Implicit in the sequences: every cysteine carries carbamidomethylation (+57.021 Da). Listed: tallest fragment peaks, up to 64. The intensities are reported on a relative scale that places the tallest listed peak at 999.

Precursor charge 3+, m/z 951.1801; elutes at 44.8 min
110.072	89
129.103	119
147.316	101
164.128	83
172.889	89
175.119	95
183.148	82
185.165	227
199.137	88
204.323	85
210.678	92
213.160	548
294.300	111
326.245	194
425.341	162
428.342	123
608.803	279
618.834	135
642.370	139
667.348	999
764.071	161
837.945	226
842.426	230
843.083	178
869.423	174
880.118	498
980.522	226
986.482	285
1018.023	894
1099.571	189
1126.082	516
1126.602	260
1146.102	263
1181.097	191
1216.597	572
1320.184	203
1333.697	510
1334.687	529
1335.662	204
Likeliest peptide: IVIFQSKPEIQYAPHLEQEPTNLR isolated at M+1 (90%)
Elemental formula: C130H204N34O38; Monoisotopic mass: 2849.5076 Da; Matched intensity: 50%; Bonds covered: 9 of 23; Neutral mass: 2850.518 Da (M+1 peak); Residues the ladder does not order: I1-V2, F4-K7, P8-Q11, Y12-A13, P14-H15, E17-E19, P20-L23
Peaks accounted for: 110.072 (imm(H)), 175.119 (y1), 185.165 (a2), 213.160 (b2), 326.245 (b3), 642.370 (b11^2), 667.348 (y11^2), 842.426 (y21^3), 986.482 (y8), 1018.023 (y17^2), 1099.571 (y9), 1126.082 (b19^2), 1181.097 (y20-17^2), 1333.697 (y11)

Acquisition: This one is from Homo sapiens. Digestion protease: trypsin. These are HCD spectra.